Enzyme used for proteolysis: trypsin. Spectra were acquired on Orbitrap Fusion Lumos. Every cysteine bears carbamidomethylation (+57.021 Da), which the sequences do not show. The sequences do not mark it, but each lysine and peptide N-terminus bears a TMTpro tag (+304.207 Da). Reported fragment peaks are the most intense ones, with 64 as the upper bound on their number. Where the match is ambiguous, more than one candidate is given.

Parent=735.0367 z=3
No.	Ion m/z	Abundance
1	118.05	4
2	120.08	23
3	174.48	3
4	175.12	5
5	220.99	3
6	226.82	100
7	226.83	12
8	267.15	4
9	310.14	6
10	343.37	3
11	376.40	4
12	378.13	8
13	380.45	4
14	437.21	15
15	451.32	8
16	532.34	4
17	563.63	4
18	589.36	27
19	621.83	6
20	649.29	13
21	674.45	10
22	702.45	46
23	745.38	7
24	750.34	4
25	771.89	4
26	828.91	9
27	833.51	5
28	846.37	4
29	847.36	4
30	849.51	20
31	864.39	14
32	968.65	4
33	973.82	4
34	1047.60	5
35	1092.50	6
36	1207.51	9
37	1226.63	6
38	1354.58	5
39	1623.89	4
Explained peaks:
y1 +R	175.12
y3 +FD	437.21
y5 +PD	649.29
y6 +T	750.34
y7 +N	864.39
y9 +DL	1092.50
y10 +D	1207.51
y11 +F	1354.58
b3 +GIG	532.34
b4 +G	589.36
b5 +L	702.45
b6 +F	849.51
b9 +FDD	1226.63
y7-H2O	846.37
y7-NH3	847.36
a5	674.45
internal FDD	378.13
F immonium	120.08
Candidates, best first:
* GIGGLFFDDLNTPDFDR, confident
Error: -1.6 ppm | Matched intensity: 52% | Bond coverage: 12 of 16 | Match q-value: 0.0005 | Neutral mass: 2202.088 Da